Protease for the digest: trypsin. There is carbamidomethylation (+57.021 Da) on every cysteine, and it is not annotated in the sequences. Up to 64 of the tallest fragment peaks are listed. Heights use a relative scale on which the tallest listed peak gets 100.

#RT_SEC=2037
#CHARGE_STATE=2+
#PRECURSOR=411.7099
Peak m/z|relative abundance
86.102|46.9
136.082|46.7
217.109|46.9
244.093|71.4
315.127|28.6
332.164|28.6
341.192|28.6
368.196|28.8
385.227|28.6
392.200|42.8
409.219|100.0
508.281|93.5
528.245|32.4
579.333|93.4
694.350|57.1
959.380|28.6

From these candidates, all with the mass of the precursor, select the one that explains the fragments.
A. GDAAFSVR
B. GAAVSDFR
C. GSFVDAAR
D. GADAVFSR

D fits best. Matching b and y ions: 4 for A, 1 for B, 0 for C and 6 for D.

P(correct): 0.99
Fragment assignments: 244.093 -> b3, 315.127 -> b4, 392.200 -> y3-NH3, 409.219 -> y3, 508.281 -> y4, 579.333 -> y5, 694.350 -> y6